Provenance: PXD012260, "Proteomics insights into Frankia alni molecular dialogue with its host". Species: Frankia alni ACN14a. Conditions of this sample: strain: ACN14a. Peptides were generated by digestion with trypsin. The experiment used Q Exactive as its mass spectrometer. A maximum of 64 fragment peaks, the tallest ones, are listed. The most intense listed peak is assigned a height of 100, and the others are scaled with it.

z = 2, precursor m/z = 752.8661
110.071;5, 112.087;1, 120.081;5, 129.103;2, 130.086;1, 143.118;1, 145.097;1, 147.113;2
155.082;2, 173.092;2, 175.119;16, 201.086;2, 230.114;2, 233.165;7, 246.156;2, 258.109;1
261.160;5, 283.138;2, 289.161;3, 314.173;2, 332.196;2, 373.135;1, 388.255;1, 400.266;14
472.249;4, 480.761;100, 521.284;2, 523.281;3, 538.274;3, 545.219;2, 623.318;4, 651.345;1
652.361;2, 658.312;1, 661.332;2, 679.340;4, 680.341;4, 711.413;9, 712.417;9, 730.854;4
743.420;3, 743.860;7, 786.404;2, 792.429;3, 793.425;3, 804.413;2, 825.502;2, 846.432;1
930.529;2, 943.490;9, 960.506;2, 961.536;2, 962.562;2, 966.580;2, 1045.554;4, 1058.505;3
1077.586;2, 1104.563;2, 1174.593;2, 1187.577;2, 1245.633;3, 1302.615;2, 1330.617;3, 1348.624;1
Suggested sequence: ATQEDPWRQFAR
Probability: 0.99
Chemical formula: C66H97N21O20; Monoisotopic mass: 1503.7219 Da; Precursor mass error: -2.8 ppm; Matched intensity: 58%; Bond coverage: 6 of 11; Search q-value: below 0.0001
Ions assigned:
R-NH3 immonium	112.087
F immonium	120.081
a2	145.097
b2-H2O	155.082
b2	173.092
y1	175.119
TQ internal	230.114
y2	246.156
QE internal	258.109
b3-H2O	283.138
QED internal	373.135
y7-NH3++	472.249
y7++	480.761
y4	521.284
y8++	538.274
b5	545.219
y10-NH3++	658.312
precursor-H2O++	743.860
PWRQFA internal	786.404
y6-NH3	846.432
y7-NH3	943.490
y7	960.506
y8-NH3	1058.505
a11	1302.615
b11	1330.617